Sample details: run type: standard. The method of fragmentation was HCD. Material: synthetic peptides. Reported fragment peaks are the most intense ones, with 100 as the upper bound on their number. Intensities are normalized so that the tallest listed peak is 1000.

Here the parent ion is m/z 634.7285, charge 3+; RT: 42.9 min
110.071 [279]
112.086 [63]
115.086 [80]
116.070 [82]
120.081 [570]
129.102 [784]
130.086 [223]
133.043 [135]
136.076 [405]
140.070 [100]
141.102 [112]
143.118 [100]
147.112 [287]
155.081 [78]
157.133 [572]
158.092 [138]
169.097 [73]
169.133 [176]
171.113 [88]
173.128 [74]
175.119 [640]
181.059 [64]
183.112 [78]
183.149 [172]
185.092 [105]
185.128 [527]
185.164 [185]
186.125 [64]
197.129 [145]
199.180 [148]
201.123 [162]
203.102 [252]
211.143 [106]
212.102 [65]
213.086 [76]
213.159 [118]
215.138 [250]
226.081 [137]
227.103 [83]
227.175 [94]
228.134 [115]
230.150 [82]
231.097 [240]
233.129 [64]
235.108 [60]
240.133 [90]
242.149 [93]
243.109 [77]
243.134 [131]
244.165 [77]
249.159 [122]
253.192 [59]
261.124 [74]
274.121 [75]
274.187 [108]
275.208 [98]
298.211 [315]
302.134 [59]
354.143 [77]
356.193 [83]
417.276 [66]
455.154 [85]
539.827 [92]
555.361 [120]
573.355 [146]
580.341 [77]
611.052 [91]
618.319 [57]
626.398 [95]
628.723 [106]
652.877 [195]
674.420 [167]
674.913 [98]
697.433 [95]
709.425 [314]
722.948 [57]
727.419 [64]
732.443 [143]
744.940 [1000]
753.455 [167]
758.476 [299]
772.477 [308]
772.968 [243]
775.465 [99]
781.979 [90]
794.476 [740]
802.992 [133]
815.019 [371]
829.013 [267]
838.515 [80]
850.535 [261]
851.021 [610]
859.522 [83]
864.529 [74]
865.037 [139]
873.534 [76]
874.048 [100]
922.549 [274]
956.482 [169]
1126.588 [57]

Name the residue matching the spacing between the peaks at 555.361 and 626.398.
The difference is 71.037, which corresponds to alanine (A), residue mass 71.037.

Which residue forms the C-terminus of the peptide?
Arginine, written R.

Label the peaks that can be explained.
175.119: y1; 555.361: y5; 626.398: y6; 697.433: y7; 922.549: y9; 539.827: y10²⁺; 753.455: y14²⁺; 802.992: y15²⁺; 859.522: y16²⁺; 573.355: y16³⁺; 611.052: y17³⁺; 185.128: b2; 298.211: b3; 674.420: b13²⁺; 722.948: b14²⁺; 772.477: b15²⁺; 829.013: b16²⁺; 864.529: b17²⁺; 158.092: y1-NH3; 652.877: y12-NH3²⁺; 709.425: y13-NH3²⁺; 744.940: y14-NH3²⁺; 794.476: y15-NH3²⁺; 850.535: y16-H2O²⁺; 851.021: y16-NH3²⁺; 157.133: a2; 628.723: precursor-H2O³⁺; 141.102: internal-AP-CO; 143.118: internal-VA-CO; 169.097: internal-AP; 169.133: internal-PV-CO; 171.113: internal-VA; 173.128: internal-LS-CO; 183.112: internal-LS-H2O; 185.164: internal-LV-CO; 197.129: internal-PV; 199.180: internal-LL-CO; 201.123: internal-LS; 213.159: internal-LV; 227.175: internal-LL; 240.133: internal-AAP; 112.086: imm(R-NH3); 865.037: b17²⁺ 13C

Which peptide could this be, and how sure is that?
ALLVALSRRPQAAPVLAR
Confidence: 99%